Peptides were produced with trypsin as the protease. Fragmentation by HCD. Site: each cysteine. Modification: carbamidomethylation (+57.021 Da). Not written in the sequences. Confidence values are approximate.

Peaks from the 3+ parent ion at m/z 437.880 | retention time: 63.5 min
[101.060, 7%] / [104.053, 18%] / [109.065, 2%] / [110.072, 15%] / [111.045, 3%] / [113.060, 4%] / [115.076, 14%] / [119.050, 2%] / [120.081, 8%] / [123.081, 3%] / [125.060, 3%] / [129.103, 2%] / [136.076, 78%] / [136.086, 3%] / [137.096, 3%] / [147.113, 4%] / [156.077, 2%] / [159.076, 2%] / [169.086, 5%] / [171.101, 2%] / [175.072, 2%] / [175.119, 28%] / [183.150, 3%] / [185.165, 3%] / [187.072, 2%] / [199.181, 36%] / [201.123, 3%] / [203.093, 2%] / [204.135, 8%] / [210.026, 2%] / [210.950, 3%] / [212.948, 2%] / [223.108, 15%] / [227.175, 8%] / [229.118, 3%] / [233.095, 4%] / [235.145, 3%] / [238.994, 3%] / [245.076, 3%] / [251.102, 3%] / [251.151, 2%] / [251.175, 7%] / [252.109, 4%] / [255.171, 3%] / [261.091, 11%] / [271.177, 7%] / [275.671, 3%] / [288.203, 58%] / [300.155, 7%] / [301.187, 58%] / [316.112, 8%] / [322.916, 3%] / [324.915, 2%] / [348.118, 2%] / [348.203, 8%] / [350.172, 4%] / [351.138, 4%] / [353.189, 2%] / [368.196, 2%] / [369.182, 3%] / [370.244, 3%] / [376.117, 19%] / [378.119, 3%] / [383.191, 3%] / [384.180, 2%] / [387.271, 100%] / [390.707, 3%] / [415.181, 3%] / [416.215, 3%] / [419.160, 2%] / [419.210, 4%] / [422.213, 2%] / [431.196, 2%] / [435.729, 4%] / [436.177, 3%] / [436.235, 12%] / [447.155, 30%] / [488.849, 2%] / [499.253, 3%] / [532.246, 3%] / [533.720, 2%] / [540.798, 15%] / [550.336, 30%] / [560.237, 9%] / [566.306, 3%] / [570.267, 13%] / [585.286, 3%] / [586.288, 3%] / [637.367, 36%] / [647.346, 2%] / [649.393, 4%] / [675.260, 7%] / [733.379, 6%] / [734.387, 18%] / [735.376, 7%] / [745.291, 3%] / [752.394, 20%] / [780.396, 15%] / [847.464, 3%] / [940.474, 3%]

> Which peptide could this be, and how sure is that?
MEDALDSYVIR
Confidence: secure
Next best: n/a

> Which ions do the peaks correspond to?
- 175.119: y1
- 288.203: y2
- 387.271: y3
- 550.336: y4
- 275.671: y4^2
- 637.367: y5
- 752.394: y6
- 261.091: b2
- 376.117: b3
- 447.155: b4
- 560.237: b5
- 675.260: b6
- 271.177: y2-NH3
- 370.244: y3-NH3
- 734.387: y6-H2O
- 847.464: y7-H2O
- 233.095: a2
- 348.118: a3
- 419.160: a4
- 532.246: a5
- 159.076: internal DA-CO
- 187.072: internal DA
- 201.123: internal LD-CO
- 223.108: internal SY-CO
- 229.118: internal LD
- 245.076: internal ED
- 251.102: internal SY
- 300.155: internal DAL
- 316.112: internal EDA
- 350.172: internal SYV
- 415.181: internal DALD
- 104.053: M immonium
- 136.076: Y immonium

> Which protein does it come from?
Propionyl-CoA carboxylase alpha chain, mitochondrial (Pcca, P14882), residues 475 to 485.

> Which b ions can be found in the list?
b2, b3, b4, b5 and b6.

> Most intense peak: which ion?
Identity of m/z 387.271: y3 - the last 3 residues (VIR), charge 1+.

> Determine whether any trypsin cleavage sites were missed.
Zero missed sites.